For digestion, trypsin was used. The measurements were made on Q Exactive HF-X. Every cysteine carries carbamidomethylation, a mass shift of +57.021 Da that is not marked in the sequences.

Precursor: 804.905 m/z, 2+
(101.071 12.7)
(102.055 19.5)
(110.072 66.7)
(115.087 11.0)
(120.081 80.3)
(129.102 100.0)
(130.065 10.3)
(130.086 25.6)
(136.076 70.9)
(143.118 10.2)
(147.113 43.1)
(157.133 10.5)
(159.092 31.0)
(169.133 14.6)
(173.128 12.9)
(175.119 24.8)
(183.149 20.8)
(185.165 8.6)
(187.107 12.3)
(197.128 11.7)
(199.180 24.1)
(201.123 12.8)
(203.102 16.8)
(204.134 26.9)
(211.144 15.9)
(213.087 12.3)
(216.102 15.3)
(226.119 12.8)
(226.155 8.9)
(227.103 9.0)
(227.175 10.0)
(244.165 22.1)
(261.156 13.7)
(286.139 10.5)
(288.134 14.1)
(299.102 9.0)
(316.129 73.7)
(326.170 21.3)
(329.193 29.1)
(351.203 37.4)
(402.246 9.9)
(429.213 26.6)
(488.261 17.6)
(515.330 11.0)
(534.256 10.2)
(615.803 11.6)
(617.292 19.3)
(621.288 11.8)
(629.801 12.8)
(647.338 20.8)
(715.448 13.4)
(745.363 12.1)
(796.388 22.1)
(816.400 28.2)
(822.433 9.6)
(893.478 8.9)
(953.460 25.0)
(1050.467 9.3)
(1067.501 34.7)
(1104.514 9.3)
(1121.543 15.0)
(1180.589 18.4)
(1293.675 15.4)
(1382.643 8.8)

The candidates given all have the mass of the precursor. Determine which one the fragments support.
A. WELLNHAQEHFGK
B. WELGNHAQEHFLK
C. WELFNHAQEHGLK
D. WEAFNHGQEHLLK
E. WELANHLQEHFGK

Result: A, WELLNHAQEHFGK. The matched b and y ions number 16 for A, 6 for B, 6 for C, 4 for D and 13 for E.

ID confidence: 90%
Peak identities:
m/z 147.113: y1
m/z 204.134: y2
m/z 351.203: y3
m/z 488.261: y4
m/z 745.363: y6
m/z 816.400: y7
m/z 953.460: y8
m/z 1067.501: y9
m/z 534.256: y9²⁺
m/z 1180.589: y10
m/z 1293.675: y11
m/z 647.338: y11²⁺
m/z 316.129: b2
m/z 429.213: b3
m/z 1121.543: b9
m/z 629.801: b10²⁺
m/z 129.102: y1-H2O
m/z 130.086: y1-NH3
m/z 187.107: y2-NH3
m/z 1050.467: y9-NH3
m/z 1104.514: b9-NH3
m/z 621.288: b10-NH3²⁺
m/z 288.134: a2
m/z 796.388: prec-NH3²⁺
m/z 199.180: LL-CO internal
m/z 227.175: LL internal
m/z 101.071: Q immonium
m/z 102.055: E immonium
m/z 110.072: H immonium
m/z 120.081: F immonium
m/z 159.092: W immonium